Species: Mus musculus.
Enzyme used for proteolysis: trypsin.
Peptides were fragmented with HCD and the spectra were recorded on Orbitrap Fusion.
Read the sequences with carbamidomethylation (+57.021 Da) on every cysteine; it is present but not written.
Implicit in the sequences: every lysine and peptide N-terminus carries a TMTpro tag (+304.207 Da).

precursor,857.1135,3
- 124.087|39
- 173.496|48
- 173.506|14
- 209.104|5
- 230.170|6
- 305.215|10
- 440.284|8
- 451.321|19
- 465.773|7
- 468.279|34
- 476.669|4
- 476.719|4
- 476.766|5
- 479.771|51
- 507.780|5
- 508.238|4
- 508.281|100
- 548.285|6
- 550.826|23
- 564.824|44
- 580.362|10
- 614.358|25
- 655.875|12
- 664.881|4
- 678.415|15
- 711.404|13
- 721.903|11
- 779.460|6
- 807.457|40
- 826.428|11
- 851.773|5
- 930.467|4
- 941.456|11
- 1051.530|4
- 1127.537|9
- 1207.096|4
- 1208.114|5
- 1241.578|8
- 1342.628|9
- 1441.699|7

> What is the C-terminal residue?
K, lysine.

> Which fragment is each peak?
305.215: cleaved tag
440.284: a1
451.321: y1
468.279: b1
580.362: y2
614.358: b8²⁺
655.875: b9-H2O²⁺
664.881: b9²⁺
678.415: b3
711.404: y3
721.903: b10²⁺
779.460: a4
807.457: b4
826.428: y4
941.456: y5
1051.530: y15²⁺
1127.537: y6
1241.578: y7
1342.628: y8

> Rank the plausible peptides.
1. YPIEHGIITNWDDMEK: 0.99

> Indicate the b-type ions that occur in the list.
b1, b3, b4, b8, b9 and b10.

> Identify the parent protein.
Actin, alpha skeletal muscle (Acta1, P68134), residues 71 to 86 (not unique: other genes encoding it, 5).